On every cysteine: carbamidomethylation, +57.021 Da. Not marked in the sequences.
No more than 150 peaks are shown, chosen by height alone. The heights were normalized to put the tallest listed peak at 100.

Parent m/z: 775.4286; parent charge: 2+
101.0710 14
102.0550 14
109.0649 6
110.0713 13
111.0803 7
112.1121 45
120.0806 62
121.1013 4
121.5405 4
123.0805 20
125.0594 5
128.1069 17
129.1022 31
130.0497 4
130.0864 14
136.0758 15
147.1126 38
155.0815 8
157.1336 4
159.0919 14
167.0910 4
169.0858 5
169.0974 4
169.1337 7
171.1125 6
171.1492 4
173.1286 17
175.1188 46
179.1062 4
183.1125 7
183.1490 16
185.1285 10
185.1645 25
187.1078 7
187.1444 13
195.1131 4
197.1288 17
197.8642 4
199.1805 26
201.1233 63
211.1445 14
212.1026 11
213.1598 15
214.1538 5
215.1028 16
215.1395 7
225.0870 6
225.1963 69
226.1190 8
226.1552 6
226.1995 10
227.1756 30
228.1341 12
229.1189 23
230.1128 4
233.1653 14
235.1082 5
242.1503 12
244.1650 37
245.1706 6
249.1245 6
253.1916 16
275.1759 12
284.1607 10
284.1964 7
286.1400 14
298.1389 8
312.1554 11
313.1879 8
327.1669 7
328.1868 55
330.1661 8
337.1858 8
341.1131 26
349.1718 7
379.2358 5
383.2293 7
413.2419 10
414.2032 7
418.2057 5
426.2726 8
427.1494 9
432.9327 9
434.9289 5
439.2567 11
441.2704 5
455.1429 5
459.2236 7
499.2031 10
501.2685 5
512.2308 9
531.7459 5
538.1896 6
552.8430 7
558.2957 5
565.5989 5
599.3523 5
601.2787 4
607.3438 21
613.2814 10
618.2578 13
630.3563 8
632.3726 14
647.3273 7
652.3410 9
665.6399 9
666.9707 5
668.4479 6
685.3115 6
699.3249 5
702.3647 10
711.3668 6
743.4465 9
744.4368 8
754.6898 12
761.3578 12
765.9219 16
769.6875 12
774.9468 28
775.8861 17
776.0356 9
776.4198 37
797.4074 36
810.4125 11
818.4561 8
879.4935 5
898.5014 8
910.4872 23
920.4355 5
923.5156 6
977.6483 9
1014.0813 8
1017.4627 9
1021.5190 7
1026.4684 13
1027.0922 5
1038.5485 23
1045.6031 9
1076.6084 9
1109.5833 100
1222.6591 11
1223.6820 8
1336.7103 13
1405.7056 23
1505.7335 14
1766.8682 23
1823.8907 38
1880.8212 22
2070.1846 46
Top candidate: VDLIAQLIATYDSK
Probability correct: 99%
Lower-ranked matches: none
Formula: C70H116N16O23
Intensity explained: 21%
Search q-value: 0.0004
Precursor neutral mass: 1548.843 Da
Residues whose order the peaks leave open: V1-D2, I8-A9, D12-S13
Peak labels: 101.0710 imm. Q, 129.1022 y1-H2O, 130.0864 y1-NH3, 136.0758 imm. Y, 147.1126 y1, 187.1078 a2, 215.1028 b2, 313.1879 int IAQ, 328.1868 b3, 349.1718 y3, 413.2419 int DLIA, 426.2726 int LIAQ, 441.2704 b4, 512.2308 y4, 613.2814 y5, 797.4074 y7, 910.4872 y8, 1021.5190 y9-NH3, 1038.5485 y9, 1109.5833 y10, 1222.6591 y11

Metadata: organism=Nicotiana benthamiana. Sample conditions: material: leaf nuclear fractions and isolated Cajal bodies; extract: fluorescence-activated sorted nuclei and particles, crosslink reversed; method: label-free, Orbitrap Exploris 480, top20 HCD; pooled peak list. The digesting enzyme was trypsin. Processing: isotope clusters collapsed and converted to charge 1; other peaks left as measured.